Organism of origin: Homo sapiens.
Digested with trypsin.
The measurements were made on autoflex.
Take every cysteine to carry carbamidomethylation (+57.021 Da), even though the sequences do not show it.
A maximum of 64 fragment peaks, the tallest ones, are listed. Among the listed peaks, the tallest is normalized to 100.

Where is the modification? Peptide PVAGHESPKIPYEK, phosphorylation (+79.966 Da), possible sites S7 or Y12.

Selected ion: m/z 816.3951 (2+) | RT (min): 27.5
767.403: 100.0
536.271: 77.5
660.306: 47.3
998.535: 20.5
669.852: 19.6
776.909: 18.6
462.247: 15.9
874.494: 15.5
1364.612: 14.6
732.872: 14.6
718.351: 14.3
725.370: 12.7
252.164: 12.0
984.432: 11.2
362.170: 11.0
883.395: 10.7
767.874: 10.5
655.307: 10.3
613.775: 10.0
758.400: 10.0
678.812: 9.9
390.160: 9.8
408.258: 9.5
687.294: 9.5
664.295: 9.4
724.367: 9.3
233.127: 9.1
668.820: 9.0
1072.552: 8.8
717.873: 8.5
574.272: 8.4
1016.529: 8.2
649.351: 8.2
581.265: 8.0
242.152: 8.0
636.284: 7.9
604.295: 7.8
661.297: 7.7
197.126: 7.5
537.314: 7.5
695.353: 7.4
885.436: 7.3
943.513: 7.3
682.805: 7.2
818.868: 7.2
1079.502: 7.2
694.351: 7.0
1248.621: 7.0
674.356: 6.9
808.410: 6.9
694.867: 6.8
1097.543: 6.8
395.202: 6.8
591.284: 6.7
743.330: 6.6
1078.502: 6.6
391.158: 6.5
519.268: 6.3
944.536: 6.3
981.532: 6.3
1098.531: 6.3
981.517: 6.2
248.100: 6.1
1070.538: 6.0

Putting the modification on S7 matches y4 at 536.271, y5 at 649.351 and y7 at 874.494; putting it on Y12 does not. Site: S7. Peptide: PVAGHES(+79.97)PKIPYEK.

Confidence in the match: 0.99
Fragment assignments: 197.13 b2, 390.16 internal-PYE, 462.25 b5, 536.27 y4, 591.28 b6, 649.35 y5, 660.31 b7-H3PO4, 678.81 b12^2, 682.81 y11^2, 694.35 b13-H3PO4^2, 743.33 b13^2, 767.40 prec-H3PO4^2, 767.87 y13^2, 874.49 y7, 885.44 b9-H3PO4, 943.51 y8-H3PO4, 998.54 b10-H3PO4, 1072.55 y9-H3PO4, 1078.50 b10-H2O, 1079.50 b10-NH3, 1364.61 y11